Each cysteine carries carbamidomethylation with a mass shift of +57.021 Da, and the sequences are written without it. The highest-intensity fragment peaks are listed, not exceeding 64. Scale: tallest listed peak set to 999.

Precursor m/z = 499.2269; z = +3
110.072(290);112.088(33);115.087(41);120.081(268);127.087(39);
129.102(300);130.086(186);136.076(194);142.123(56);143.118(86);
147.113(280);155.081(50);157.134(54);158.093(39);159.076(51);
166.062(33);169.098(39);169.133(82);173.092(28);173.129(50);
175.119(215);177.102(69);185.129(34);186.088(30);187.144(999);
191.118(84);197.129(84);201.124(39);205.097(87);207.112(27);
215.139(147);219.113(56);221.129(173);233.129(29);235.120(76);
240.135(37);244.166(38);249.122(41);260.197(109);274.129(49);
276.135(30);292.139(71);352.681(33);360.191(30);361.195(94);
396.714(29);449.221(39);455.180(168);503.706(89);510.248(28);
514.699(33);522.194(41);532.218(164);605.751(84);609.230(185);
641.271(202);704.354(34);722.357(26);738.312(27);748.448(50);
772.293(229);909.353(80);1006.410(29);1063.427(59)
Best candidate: not identified
Measured neutral mass: 1494.659 Da

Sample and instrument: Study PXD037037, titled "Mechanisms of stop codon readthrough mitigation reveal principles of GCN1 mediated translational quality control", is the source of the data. Species listed for the study: Caenorhabditis elegans and Homo sapiens. The peptides come from proteins digested with trypsin. Instrument = Q Exactive HF; fragmentation = HCD.